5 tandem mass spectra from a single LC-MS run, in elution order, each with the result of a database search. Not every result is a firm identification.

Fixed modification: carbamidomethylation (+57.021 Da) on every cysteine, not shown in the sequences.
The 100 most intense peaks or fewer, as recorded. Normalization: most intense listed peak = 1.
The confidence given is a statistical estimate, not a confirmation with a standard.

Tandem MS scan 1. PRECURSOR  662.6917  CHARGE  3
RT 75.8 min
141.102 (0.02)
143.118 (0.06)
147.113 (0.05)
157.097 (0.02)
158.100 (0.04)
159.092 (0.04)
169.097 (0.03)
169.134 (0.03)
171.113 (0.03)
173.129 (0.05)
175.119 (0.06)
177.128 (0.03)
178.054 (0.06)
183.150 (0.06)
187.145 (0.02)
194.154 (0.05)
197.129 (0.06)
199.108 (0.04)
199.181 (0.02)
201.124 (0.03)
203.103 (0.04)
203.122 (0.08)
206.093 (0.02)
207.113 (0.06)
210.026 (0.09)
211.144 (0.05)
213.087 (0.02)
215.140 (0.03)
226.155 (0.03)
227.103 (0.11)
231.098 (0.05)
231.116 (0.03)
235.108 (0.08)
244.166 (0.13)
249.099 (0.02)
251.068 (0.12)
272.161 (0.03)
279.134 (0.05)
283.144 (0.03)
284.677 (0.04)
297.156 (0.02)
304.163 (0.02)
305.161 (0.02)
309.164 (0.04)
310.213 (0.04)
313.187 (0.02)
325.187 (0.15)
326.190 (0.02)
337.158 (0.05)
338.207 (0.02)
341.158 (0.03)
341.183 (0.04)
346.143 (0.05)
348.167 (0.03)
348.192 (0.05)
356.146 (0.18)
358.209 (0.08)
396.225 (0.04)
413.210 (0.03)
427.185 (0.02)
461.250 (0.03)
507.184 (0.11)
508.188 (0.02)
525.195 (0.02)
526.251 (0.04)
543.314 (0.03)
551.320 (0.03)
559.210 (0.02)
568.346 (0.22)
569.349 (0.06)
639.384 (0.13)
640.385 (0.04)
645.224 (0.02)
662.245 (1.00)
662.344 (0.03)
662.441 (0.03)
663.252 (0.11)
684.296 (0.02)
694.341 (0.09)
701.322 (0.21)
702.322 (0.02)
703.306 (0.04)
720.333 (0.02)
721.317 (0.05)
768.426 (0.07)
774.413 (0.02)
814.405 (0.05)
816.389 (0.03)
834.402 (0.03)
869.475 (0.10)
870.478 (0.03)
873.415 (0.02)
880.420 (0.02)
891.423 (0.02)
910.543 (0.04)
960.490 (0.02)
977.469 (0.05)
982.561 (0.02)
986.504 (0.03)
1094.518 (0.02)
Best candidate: VSPEEH[+15.9949]PVLLTEAPLNPK
Match probability: 35%
Lower-ranked matches: VSPEEHP[+15.9949]VLLTEAPLNPK, 20%; VSP[+15.9949]EEHPVLLTEAPLNPK, 15%
The peaks do not settle the modification site.
Fragment matches (top candidate): [(147.113, "y1"), (169.097, "b2-H2O"), (226.155, "y2-H2O"), (244.166, "y2"), (284.677, "y5^2"), (310.213, "internal PVL"), (325.187, "internal PLN"), (326.190, "internal PLN 13C"), (341.183, "y3-NH3"), (356.146, "internal PEE"), (358.209, "y3"), (396.225, "internal APLN"), (551.320, "y5-NH3"), (568.346, "y5"), (569.349, "y5 13C"), (639.384, "y6"), (640.385, "y6 13C"), (768.426, "y7"), (869.475, "y8"), (870.478, "y8 13C"), (873.415, "b8-H2O"), (891.423, "b8"), (982.561, "y9"), (986.504, "b9-H2O")]

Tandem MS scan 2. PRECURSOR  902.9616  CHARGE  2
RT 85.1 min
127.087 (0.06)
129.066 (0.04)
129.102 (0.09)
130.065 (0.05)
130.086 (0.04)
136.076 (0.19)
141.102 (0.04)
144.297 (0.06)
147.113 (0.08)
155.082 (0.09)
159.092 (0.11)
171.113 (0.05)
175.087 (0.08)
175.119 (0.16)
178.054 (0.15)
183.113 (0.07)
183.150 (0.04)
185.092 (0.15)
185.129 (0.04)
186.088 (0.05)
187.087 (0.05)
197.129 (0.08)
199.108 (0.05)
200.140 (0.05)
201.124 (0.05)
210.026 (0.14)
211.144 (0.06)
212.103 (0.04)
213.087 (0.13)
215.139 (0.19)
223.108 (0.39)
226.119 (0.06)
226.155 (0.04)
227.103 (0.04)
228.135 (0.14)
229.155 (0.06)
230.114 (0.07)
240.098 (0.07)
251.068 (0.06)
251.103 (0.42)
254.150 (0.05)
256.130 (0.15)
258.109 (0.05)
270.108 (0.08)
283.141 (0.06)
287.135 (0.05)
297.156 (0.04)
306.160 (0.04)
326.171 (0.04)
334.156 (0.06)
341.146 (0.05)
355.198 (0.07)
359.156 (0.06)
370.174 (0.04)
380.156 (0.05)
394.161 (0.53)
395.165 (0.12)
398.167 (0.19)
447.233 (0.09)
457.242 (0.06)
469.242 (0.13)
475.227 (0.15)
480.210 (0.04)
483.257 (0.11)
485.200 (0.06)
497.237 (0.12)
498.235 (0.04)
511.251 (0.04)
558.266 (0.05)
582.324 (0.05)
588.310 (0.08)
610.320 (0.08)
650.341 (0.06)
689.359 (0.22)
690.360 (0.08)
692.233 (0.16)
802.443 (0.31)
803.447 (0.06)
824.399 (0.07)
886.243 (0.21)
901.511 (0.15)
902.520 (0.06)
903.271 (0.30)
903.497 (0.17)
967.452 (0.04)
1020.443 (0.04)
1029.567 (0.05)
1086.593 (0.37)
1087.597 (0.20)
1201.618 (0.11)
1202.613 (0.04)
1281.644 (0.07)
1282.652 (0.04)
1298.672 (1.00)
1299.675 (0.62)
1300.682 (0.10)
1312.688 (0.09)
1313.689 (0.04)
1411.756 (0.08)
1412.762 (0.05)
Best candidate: SYE[+14.0157]LPDGQVITVGNE[+14.0157]R
Match probability: 90%
Molecular formula: C78H125N21O28 | Stretches of unproven order: S1-Y2, Q8-V9, V12-E15
Fragment matches: [(136.076, "Imm-Y"), (175.119, "y1"), (183.113, "internal TV-H2O"), (183.150, "internal LP-CO"), (185.092, "internal PD-CO"), (186.088, "internal GQ"), (197.129, "internal IT-H2O"), (200.140, "internal QV-CO"), (201.124, "internal TV"), (211.144, "internal LP"), (213.087, "internal PD"), (215.139, "internal IT"), (223.108, "a2"), (228.135, "internal QV"), (230.114, "internal NE[+14.0157]-CO"), (240.098, "internal NE[+14.0157]-H2O"), (251.103, "b2"), (258.109, "internal NE[+14.0157]"), (270.108, "internal PDG"), (326.171, "internal LPD"), (394.161, "b3"), (395.165, "b3 13C"), (398.167, "internal PDGQ"), (497.237, "internal PDGQV"), (588.310, "y5"), (610.320, "internal PDGQVI"), (689.359, "y6"), (690.360, "y6 13C"), (802.443, "y7"), (803.447, "y7 13C"), (1029.567, "y9"), (1086.593, "y10"), (1087.597, "y10 13C"), (1201.618, "y11"), (1202.613, "y11 13C"), (1281.644, "y12-NH3"), (1282.652, "y12-NH3 13C"), (1298.672, "y12"), (1299.675, "y12 13C"), (1300.682, "y12 13C2"), (1411.756, "y13"), (1412.762, "y13 13C")]

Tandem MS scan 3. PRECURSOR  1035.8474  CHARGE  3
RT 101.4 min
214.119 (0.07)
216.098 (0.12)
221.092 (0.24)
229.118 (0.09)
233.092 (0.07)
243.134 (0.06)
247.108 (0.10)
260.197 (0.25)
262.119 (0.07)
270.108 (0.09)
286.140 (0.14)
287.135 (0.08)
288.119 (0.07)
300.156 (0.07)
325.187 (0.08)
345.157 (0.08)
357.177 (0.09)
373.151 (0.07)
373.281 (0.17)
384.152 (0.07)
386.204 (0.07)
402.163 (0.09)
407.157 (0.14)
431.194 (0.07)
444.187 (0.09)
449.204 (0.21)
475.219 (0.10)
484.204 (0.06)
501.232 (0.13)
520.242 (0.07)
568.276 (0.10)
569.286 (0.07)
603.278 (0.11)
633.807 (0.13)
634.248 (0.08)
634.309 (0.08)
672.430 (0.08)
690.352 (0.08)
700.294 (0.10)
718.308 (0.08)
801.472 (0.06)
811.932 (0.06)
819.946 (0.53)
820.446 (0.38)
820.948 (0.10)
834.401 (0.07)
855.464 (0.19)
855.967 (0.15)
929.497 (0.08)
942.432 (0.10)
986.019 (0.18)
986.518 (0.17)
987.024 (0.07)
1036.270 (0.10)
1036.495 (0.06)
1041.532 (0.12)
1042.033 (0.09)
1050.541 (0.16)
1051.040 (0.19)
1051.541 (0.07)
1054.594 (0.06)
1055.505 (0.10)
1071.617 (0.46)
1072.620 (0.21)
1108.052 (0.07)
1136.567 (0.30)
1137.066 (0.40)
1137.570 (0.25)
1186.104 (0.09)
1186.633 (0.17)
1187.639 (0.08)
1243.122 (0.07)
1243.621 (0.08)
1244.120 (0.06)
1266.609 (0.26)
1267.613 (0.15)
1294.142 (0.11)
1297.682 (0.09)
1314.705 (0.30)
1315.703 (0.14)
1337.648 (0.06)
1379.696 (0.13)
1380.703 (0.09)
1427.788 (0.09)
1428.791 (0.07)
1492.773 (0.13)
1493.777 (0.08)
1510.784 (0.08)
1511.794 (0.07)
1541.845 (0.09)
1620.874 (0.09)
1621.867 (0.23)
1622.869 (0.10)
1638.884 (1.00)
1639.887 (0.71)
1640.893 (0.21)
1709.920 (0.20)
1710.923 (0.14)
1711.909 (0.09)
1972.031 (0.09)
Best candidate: unidentified

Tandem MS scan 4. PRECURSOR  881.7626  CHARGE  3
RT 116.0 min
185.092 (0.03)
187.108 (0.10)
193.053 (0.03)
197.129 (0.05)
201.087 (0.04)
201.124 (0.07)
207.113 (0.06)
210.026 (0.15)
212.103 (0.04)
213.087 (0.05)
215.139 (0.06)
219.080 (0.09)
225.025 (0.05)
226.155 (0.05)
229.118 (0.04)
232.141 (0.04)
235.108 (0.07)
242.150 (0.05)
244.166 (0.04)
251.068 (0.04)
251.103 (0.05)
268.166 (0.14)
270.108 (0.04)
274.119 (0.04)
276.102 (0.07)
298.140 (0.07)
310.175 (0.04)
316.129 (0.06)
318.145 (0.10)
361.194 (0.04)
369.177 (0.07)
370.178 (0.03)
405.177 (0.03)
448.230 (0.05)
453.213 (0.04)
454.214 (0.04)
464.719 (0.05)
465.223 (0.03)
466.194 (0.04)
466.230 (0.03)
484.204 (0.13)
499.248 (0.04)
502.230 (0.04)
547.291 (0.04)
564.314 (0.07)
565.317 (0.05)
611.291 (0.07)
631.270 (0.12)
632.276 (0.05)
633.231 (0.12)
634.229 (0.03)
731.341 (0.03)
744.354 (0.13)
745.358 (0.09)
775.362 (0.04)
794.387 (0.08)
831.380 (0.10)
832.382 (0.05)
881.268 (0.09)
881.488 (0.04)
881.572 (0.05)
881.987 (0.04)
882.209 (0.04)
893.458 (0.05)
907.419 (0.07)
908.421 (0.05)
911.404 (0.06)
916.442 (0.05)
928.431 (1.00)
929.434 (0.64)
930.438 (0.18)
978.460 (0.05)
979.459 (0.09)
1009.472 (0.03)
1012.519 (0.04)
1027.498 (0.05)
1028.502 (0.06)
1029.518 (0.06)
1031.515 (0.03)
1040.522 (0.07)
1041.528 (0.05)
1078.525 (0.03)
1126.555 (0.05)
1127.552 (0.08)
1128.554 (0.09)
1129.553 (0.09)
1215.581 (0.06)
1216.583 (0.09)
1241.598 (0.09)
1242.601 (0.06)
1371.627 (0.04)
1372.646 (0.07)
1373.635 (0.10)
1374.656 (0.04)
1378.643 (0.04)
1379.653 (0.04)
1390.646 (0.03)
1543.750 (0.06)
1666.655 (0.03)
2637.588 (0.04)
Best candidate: VSVPAEADFLYAYSTVPGYYSWR as its M+2 isotope
Match probability: 99%
Molecular formula: C126H173N27O36 | Stretches of unproven order: V1-S2, V3-F9, Y11-A12, G18-Y19, W22-R23
Fragment matches: [(187.108, "b2"), (268.166, "b3-H2O"), (298.140, "internal PAE"), (318.145, "internal PGY"), (361.194, "y2"), (369.177, "internal PAEA"), (370.178, "internal PAEA 13C"), (448.230, "y3"), (464.719, "y7^2"), (465.223, "y7^2 13C"), (484.204, "internal PAEAD"), (611.291, "y4"), (631.270, "internal PAEADF"), (632.276, "internal PAEADF 13C"), (831.380, "y6"), (832.382, "y6 13C"), (911.404, "y7-NH3"), (916.442, "b9"), (928.431, "y7"), (929.434, "y7 13C"), (930.438, "y7 13C2"), (1027.498, "y8"), (1028.502, "y8 13C"), (1029.518, "b10"), (1128.554, "y9"), (1129.553, "y9 13C"), (1215.581, "y10"), (1216.583, "y10 13C"), (1378.643, "y11"), (1379.653, "y11 13C")]

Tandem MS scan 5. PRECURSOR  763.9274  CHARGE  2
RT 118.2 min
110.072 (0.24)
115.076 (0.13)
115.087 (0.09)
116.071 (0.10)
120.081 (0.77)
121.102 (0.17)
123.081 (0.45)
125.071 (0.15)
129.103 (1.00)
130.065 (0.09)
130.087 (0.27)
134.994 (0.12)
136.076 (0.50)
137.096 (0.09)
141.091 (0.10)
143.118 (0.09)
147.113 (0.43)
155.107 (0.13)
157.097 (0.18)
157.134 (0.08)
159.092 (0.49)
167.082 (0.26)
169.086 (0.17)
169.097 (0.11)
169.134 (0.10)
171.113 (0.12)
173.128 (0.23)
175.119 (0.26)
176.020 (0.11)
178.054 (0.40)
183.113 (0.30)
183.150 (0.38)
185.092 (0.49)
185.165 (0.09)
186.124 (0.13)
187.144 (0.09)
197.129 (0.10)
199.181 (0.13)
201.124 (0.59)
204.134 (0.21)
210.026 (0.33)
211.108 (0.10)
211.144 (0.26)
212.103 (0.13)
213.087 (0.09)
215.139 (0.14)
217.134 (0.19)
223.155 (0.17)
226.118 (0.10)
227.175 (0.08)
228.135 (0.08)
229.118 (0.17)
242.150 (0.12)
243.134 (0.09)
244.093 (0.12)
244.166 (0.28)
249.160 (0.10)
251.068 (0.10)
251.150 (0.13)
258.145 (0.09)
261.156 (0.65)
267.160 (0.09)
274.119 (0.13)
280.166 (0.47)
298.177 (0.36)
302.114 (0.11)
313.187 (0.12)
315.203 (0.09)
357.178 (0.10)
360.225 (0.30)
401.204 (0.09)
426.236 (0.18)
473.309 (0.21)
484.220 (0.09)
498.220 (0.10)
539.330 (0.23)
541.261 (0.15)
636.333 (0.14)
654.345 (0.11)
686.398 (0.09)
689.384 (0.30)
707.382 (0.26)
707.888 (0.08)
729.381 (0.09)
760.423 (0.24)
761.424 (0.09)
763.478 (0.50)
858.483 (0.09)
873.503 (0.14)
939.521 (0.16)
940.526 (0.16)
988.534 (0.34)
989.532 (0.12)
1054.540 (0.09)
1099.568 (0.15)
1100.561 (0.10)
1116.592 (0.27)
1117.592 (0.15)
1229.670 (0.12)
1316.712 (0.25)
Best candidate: unassigned

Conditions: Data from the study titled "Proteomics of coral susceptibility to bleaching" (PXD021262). Coral tissue and skeleton crushed, sonicated in 6 M urea, reduced (TCEP), alkylated (IAA), trypsin digested, C18 desalted with PRTC standard; 90 min 5–35% acetonitrile gradient on 40 cm C18 column, Q Exactive HF, DDA. The peptides come from proteins digested with trypsin. MS2 fragmentation method: HCD.